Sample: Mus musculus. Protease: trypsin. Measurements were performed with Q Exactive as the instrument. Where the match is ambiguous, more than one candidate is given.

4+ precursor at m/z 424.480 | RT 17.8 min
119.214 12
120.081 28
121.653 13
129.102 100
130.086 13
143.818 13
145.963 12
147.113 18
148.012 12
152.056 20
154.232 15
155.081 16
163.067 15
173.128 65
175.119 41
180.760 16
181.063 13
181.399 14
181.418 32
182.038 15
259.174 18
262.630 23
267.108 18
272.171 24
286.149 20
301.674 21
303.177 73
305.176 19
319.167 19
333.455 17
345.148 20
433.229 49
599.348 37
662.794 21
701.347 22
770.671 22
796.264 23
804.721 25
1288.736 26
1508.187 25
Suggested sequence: HETRLVEIDNGKQR (prob. 90%)
Modifications: none | Formula: C70H119N25O24 | Matched intensity: 24% | Protein: Prelamin-A/C (Lmna, P48678) | Location: 222-235 | Precursor neutral mass: 1693.891 Da | Residues whose order the peaks leave open: H1-E2, T3-R4, L5-E7, I8-D9, N10-K12
Fragment matches:
  175.119 y1
  303.177 y2
  301.674 y5++
  267.108 b2
  262.630 b4++
  433.229 b7++
  286.149 y2-NH3